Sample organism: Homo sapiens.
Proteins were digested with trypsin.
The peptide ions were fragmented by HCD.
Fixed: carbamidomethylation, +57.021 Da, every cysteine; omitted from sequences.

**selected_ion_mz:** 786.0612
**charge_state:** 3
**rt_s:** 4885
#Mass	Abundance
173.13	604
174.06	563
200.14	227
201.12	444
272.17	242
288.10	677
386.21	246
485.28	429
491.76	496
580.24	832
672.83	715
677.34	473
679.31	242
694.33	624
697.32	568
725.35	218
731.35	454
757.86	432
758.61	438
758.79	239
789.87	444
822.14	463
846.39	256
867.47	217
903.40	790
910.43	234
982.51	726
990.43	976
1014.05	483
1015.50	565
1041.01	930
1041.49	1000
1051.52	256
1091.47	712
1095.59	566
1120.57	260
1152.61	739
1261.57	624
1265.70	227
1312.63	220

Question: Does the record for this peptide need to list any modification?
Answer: Yes, it is modified: carbamylation on the N-terminus.

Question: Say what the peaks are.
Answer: y9+ 990.43, y8+ 903.40, b10+ 1152.61, b8+ 982.51, y10+ 1091.47, y12+ 1261.57, b9+ 1095.59, b8++ 491.76, y6+ 731.35, y4+ 485.28, y7+ 846.39, y3+ 386.21, y2+ 272.17, b11+ 1265.70

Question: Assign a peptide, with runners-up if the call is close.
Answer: [Carbamyl]-TQTQRPNLIGLTSGDMDVNPR - high